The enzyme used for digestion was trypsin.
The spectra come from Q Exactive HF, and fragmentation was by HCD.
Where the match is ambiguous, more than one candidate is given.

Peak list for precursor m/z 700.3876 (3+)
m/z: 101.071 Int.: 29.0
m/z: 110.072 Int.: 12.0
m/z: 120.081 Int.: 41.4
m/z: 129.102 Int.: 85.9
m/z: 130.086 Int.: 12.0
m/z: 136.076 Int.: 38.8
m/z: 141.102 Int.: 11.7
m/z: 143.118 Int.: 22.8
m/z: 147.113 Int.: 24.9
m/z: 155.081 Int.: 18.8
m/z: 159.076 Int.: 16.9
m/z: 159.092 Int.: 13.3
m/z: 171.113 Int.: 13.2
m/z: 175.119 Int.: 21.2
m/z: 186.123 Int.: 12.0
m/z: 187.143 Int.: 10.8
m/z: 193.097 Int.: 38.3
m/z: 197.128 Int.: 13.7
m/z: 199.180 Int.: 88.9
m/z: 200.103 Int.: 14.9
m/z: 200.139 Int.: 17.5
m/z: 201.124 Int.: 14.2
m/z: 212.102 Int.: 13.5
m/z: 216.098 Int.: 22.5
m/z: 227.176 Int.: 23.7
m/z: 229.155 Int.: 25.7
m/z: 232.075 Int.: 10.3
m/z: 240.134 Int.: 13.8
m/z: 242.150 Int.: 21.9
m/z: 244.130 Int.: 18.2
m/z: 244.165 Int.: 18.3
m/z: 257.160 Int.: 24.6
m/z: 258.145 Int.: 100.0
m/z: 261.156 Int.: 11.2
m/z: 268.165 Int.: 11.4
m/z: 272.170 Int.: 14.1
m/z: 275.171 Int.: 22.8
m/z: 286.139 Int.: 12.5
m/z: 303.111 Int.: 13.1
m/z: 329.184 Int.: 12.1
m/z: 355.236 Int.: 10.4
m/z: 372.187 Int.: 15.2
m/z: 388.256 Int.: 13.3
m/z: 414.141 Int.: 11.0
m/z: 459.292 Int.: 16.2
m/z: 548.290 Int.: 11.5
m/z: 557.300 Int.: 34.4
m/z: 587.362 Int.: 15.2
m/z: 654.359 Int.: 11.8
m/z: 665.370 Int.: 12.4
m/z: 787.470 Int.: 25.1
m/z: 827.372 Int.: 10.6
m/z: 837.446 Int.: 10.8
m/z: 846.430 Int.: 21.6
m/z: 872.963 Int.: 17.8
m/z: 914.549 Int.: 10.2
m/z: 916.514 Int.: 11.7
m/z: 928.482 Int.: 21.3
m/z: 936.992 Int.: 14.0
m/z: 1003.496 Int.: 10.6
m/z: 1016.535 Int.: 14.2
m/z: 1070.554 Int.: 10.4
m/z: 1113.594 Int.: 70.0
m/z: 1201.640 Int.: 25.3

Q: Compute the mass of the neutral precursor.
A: 2098.141 Da, where the mass equals 3 times (m/z − 1.00728).

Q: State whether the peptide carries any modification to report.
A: Yes, it carries carbamidomethylation on C5.

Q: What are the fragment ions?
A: 147.11 [y1+] | 275.17 [y2+] | 388.26 [y3+] | 459.29 [y4+] | 587.36 [y5+] | 787.47 [y7+] | 916.51 [y8+] | 1201.64 [y11+] | 665.37 [y12++] | 837.45 [y15++] | 872.96 [y16++] | 936.99 [y17++] | 227.18 [b2+] | 355.24 [b3+] | 1070.55 [b10+] | 129.10 [y1-H2O+] | 130.09 [y1-NH3+] | 257.16 [y2-H2O+] | 258.15 [y2-NH3+] | 928.48 [y17-NH3++] | 199.18 [a2+] | 286.14 [int GDL] | 303.11 [int AC[Carbamidomethyl]A] | 329.18 [int SIQ] | 101.07 [immonium Q]

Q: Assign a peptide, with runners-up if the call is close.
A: LIQAC[Carbamidomethyl]ALKGDLESIQAIQK
How sure: 99%

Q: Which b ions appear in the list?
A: b2, b3 and b10.

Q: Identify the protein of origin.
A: Leucine-rich PPR motif-containing protein, mitochondrial (LRPPRC, F6YN63), residues 1130 to 1148.